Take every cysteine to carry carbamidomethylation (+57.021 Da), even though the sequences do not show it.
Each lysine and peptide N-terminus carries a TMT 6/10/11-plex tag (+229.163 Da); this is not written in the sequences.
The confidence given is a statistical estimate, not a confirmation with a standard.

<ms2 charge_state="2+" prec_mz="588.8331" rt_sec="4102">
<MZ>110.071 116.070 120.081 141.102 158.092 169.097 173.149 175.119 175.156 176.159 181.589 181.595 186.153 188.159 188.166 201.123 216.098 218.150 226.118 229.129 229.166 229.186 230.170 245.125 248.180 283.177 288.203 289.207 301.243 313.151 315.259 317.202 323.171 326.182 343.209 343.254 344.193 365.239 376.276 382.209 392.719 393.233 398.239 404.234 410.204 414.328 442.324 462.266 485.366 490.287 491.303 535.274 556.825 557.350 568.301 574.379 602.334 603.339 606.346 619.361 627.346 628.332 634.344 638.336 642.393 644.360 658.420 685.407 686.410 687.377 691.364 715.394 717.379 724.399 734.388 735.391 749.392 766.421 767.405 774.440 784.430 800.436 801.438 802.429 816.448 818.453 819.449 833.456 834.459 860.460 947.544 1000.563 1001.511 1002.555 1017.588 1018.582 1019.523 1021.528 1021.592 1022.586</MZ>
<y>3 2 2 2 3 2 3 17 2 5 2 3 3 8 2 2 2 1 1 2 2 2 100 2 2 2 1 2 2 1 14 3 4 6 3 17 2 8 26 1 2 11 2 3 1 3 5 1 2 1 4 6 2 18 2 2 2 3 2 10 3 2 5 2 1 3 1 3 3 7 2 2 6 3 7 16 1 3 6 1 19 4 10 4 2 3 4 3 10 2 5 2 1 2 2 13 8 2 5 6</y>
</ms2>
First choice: YPPGASLSR - almost certain, 99%
Modified residues: only the fixed ones | Molecular formula: C50[13C]4H86N13[15N]O15 | Mass error: +1.3 ppm | Bond coverage: 6 of 8 | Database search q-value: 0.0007
Labelled peaks: y1-NH3 158.092 | y1 175.119 | intact tag 230.170 | y2-NH3 245.125 | y7²⁺ 344.193 | a1 365.239 | y8²⁺ 392.719 | b1 393.233 | y4 462.266 | b2 490.287 | b4 644.360 | y7 687.377 | b5 715.394 | y8-H2O 766.421 | y8-NH3 767.405 | a6 774.440 | y8 784.430 | b6 802.429

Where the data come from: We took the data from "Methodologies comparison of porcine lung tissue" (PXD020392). Taxon: Sus scrofa domesticus. The sample: material: lung tissue; tmt mix: control and hydrogen sulfide inhalation lung samples; fraction: fraction 4. Proteins were subjected to digestion with trypsin. Fragment spectra were generated by HCD and measured on Orbitrap Fusion Lumos.